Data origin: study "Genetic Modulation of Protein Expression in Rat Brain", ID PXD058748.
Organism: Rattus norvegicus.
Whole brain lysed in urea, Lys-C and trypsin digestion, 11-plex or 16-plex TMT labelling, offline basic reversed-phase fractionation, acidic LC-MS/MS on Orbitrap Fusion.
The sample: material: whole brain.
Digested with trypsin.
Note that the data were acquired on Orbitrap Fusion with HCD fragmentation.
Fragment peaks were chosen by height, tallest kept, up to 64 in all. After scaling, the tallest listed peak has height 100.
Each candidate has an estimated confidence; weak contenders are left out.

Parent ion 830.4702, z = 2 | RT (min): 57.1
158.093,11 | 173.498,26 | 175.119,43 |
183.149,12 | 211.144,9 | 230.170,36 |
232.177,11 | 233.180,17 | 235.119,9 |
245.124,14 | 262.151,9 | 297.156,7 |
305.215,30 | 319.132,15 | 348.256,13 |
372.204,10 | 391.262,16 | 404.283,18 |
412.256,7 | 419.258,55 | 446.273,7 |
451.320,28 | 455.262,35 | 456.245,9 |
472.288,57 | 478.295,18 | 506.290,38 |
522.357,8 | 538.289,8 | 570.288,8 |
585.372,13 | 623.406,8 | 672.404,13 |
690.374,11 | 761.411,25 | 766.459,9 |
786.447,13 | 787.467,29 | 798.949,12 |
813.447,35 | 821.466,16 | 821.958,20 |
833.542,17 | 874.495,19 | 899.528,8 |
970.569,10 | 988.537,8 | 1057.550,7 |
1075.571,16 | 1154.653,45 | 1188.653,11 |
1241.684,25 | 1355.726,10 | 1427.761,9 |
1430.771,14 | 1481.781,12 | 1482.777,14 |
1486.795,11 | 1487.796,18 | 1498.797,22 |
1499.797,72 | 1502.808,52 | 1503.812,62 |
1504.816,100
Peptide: [TMTpro]-NSPSALNSLPLSR
ID confidence: secure
Mods: a TMTpro tag on the N-terminus
Chemical formula: C65[13C]7H123N19[15N]2O23
Precursor mass error: -1.1 ppm
Backbone bonds with an ion: 10 of 12
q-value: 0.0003
Protein's organism: Rattus norvegicus
Peak identities: 472.288: y4; 419.258: b1; 1154.653: y11; 175.119: y1; 506.290: b2; 455.262: y4-NH3; 305.215: intact tag; 761.411: b5; 1241.684: y12; 821.958: prec-NH3²⁺; 874.495: b6; 478.295: a2; 1075.571: b8; 391.262: a1; 821.466: prec-H2O²⁺; 245.124: y2-NH3; 585.372: y5; 672.404: y6; 786.447: y7; 183.149: int. LP-CO; 1188.653: b9; 690.374: b4; 158.093: y1-NH3; 970.569: y9; 211.144: int. LP; 262.151: y2; 988.537: b7; 899.528: y8; 570.288: int. PSALNS